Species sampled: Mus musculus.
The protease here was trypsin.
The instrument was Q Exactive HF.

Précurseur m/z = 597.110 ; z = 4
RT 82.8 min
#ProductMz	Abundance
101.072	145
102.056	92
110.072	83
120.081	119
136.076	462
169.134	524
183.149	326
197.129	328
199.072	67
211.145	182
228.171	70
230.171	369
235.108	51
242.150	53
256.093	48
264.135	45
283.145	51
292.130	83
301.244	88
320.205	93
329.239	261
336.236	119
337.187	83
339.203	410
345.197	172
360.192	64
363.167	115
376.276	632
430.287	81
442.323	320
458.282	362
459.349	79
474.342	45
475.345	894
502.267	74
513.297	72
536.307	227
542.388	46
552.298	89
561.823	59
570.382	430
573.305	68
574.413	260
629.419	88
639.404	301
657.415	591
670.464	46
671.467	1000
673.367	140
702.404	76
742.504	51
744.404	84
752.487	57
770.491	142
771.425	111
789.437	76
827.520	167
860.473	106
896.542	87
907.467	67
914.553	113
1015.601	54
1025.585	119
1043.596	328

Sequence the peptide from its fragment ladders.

The precursor at m/z 597.110 with charge 4+ has a neutral mass of 2384.411 Da.

y series, C-terminal end first, starting from the mass of water plus a proton (19.018):
y1 376.276: +357.258 = K(+229.16)
y2 475.345: +99.069 = V
y3 574.413: +99.068 = V
y4 671.467: +97.054 = P
Last y ion to MH+: 1713.95 = a stretch that the mass alone does not identify

In the b series, reading runs from the N-terminus and begins at a proton (1.007):
b1 329.239: +328.232 = V with the terminal +229.16
b2 442.323: +113.084 = L/I
b3 570.382: +128.059 = Q
b4 657.415: +87.033 = S
b5 770.491: +113.076 = L/I
b6 827.520: +57.029 = G
b7 914.553: +87.033 = S
b8 1043.596: +129.043 = E

Between the cleavages of b 1043.596 and y 671.467, by the precursor mass: 671.36 = a stretch that the mass alone does not identify

So far the sequence reads [TMT6plex]-VLQSLGSE(671.36 Da)PVVK[TMT6plex], with masses in place of the unread parts. Read L as L or I.

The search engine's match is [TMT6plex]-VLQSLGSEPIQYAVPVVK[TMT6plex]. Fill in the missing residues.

671.36 Da is PIQYAV, whose residues add up to 671.364.
Its calculated mass is 2384.408 Da, and the precursor gives 2384.411.

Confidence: 99%
Fragment assignments:
* 101.072 = imm. Q
* 102.056 = imm. E
* 136.076 = imm. Y
* 169.134 = internal-VP-CO
* 183.149 = internal-PI-CO
* 197.129 = internal-VP
* 211.145 = internal-PI
* 230.171 = cleaved tag
* 235.108 = internal-YA
* 242.150 = internal-LQ
* 264.135 = internal-QY-CO
* 292.130 = internal-QY
* 301.244 = a1
* 329.239 = b1
* 336.236 = y4²⁺
* 339.203 = internal-PIQ
* 363.167 = internal-QYA
* 376.276 = y1
* 442.323 = b2
* 475.345 = y2
* 502.267 = internal-PIQY
* 542.388 = a3
* 570.382 = b3
* 573.305 = internal-PIQYA
* 574.413 = y3
* 629.419 = a4
* 639.404 = b4-H2O
* 657.415 = b4
* 671.467 = y4
* 742.504 = a5
* 752.487 = b5-H2O
* 770.491 = b5
* 827.520 = b6
* 896.542 = b7-H2O
* 914.553 = b7
* 1015.601 = a8
* 1025.585 = b8-H2O
* 1043.596 = b8